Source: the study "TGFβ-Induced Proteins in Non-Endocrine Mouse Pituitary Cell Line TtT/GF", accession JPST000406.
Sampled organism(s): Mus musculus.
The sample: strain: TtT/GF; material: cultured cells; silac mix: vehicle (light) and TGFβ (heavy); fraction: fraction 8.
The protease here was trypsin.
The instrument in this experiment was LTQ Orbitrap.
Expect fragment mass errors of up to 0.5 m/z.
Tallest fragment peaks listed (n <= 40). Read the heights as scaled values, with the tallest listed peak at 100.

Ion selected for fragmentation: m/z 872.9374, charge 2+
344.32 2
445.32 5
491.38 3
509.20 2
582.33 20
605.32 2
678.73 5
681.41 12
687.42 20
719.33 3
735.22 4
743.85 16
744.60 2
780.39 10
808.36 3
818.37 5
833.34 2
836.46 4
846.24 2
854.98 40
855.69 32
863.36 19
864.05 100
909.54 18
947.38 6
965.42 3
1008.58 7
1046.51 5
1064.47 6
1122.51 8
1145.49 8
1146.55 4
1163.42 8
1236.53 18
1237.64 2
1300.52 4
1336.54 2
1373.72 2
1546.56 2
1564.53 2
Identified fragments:
445.32,y3
582.33,y4
681.41,y5
780.39,y6
909.54,y7
1008.58,y8
1122.51,y9
1236.53,y10
687.42,y11^2
743.85,y12^2
509.20,b4
836.46,b7
965.42,b8
1064.47,b9
1163.42,b10
1300.52,b11
1564.53,b13
491.38,b4-H2O
605.32,b5-H2O
719.33,b6-H2O
818.37,b7-H2O
947.38,b8-H2O
1046.51,b9-H2O
1145.49,b10-H2O
1546.56,b13-H2O
864.05,precursor-H2O^2
1237.64,y10 13C
Suggested sequence: EEIHNNVEVVHTYR(+6.02)
Confidence in the match: 99%
Modified residues: a heavy SILAC label on R14 | Chemical formula: C69[13C]6H115N23O25 | Precursor error: -1.9 ppm | Share of listed intensity explained: 71% | Backbone bonds with an ion: 11 of 13 | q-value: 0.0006 | Species: Mus musculus | Observed mass: 1743.860 Da